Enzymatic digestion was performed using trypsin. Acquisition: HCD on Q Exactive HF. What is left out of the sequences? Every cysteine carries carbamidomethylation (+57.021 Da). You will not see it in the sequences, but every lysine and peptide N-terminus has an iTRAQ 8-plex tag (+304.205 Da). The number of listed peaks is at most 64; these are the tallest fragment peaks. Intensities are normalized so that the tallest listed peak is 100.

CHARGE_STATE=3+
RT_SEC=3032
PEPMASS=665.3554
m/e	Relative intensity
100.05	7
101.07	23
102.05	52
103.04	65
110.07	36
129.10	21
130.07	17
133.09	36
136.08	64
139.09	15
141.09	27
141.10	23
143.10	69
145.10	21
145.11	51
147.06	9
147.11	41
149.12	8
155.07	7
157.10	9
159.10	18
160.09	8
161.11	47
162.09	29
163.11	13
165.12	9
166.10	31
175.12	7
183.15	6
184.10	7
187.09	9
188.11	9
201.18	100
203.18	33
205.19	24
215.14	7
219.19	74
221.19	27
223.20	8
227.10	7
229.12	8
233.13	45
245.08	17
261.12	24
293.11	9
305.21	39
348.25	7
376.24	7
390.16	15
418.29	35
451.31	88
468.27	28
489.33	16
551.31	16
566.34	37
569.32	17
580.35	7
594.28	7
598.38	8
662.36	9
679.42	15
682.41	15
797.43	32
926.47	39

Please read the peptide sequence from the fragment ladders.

With m/z 665.3554 and charge 3+, the precursor has a neutral mass of 1993.044 Da.

y ladder from the C-terminus, baseline water + proton = 19.018:
y1 451.31: +432.29 = K(+304.21)
y2 566.34: +115.03 = D
y3 679.42: +113.08 = L/I
From the end of the y ladder to the whole peptide (MH+): 1314.63 = an open gap

b series, reading in from the N-terminus, initial value a proton (1.007):
b1 468.27: +467.26 = Y with the terminal +304.21
b2 569.32: +101.05 = T
b3 682.41: +113.09 = L/I
b4 797.43: +115.02 = D
b5 926.47: +129.04 = E

From b 926.47, y 679.42 and the neutral mass: 389.17 = an open gap

Together the steps give YTLDE{389.17}LDK, with each open stretch written as its mass. L is written for L/I.

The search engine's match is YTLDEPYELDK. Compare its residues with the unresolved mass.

389.17 = PYE (calculated 389.159)
Whole peptide: calculated 1993.051 Da, measured 1993.044.

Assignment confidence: 0.99
What each peak is: 102.05 immonium E | 136.08 immonium Y | 305.21 whole tag | 390.16 int EPY | 451.31 y1 | 468.27 b1 | 551.31 b2-H2O | 566.34 y2 | 569.32 b2 | 679.42 y3 | 682.41 b3 | 797.43 b4 | 926.47 b5